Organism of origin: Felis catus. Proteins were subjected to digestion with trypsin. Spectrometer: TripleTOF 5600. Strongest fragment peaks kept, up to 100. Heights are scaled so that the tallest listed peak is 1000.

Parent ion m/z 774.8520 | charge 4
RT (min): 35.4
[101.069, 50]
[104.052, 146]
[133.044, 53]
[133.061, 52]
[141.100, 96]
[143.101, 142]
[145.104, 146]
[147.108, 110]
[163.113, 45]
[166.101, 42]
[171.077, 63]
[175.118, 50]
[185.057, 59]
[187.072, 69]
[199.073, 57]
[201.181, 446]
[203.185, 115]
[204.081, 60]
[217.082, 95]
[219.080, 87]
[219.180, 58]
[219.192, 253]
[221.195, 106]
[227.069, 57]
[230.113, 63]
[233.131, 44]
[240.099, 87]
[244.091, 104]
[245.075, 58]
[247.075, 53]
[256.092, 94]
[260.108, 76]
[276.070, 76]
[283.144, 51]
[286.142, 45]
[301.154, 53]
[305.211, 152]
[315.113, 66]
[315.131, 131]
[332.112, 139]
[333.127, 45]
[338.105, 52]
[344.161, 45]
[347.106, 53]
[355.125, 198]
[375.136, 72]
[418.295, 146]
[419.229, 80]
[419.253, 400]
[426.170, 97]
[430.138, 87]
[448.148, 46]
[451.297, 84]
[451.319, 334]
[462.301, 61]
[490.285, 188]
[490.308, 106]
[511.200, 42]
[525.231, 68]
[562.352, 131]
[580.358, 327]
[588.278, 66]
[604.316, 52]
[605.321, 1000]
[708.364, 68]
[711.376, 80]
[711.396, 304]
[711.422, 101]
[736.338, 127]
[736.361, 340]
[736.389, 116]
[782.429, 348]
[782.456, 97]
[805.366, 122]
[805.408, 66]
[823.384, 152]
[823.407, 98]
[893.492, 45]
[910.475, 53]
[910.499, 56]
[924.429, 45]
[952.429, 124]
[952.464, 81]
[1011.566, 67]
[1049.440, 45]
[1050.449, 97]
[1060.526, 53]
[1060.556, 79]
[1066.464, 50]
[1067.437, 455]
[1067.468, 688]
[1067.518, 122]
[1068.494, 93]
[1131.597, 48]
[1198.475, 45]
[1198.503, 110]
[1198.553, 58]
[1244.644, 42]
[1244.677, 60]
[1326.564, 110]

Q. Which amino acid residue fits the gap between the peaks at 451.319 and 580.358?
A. The two peaks differ by 129.039; this matches glutamate (E), residue mass 129.043.

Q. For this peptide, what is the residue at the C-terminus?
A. Lysine (K).

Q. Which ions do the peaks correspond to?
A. y(1) +K[iTRAQ8plex] 451.319; y(2) +E 580.358; y(3) +M 711.396; y(4) +A 782.429; y(5) +Q 910.499; b(1) +[iTRAQ8plex]-N 419.253; b(2) +A 490.285; b(3) +D 605.321; b(4) +M 736.361; b(5) +S 823.384; b(6) +E 952.429; b(7) +D 1067.468; b(8) +M 1198.503; b(9) +Q 1326.564; y(2)-H2O 562.352; b(5)-H2O 805.366; b(7)-H2O 1049.440; b(7)-NH3 1050.449; a(2) 462.301; a(4) 708.364; int(AD) 187.072; int(SE-H2O) 199.073; int(SE) 217.082; int(MS) 219.080; int(TQ) 230.113; int(QD) 244.091; int(ED) 245.075; int(DM) 247.075; int(QDA) 315.131; int(DC[Carbamidomethyl]AT) 448.148; M immonium 104.052; C(cam) immonium 133.044; whole tag 305.211

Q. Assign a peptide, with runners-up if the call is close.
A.
1. [iTRAQ8plex]-NADMSEDMQQDAVDC[Carbamidomethyl]ATQAMEK[iTRAQ8plex]	0.99

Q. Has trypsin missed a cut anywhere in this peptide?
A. No.

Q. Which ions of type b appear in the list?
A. b1, b2, b3, b4, b5, b6, b7, b8 and b9.

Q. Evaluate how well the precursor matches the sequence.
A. Theory gives m/z 774.8514; the error is then +0.8 ppm.